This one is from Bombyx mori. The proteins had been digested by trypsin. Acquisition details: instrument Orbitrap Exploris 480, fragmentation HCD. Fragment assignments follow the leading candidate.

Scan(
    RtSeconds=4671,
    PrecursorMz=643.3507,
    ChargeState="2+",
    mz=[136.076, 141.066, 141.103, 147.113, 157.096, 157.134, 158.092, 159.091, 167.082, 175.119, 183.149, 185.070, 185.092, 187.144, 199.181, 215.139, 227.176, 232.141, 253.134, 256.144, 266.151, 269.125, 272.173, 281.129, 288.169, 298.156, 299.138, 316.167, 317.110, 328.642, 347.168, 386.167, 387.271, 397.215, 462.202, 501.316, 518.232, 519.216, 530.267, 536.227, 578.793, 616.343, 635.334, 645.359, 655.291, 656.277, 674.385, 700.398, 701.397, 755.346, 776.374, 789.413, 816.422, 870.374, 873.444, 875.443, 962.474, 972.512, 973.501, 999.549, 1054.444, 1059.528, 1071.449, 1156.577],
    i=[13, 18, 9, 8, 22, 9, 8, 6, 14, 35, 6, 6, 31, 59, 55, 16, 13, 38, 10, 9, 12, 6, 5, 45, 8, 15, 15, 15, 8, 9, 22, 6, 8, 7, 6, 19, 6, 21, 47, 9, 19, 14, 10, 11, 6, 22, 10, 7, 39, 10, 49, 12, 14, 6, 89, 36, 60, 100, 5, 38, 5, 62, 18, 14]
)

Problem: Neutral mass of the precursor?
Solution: First m/z − 1.00728, then × 2: 1284.687 Da.

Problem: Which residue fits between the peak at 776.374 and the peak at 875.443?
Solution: The spacing comes out at 99.069. That corresponds to valine (V), residue mass 99.068.

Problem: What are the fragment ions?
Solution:
175.119,y1 +R
387.271,y3 +VI
501.316,y4 +N
616.343,y5 +D
776.374,y6 +C(+57.02)
875.443,y7 +V
962.474,y8 +S
1059.528,y9 +P
530.267,y9(2+)
227.176,b2 +LI
158.092,y1-NH3
199.181,a2

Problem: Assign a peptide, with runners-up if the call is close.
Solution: LIPSVC(+57.02)DNVIR
Chance of being right: 99%

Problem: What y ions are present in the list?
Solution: y1, y3, y4, y5, y6, y7, y8 and y9.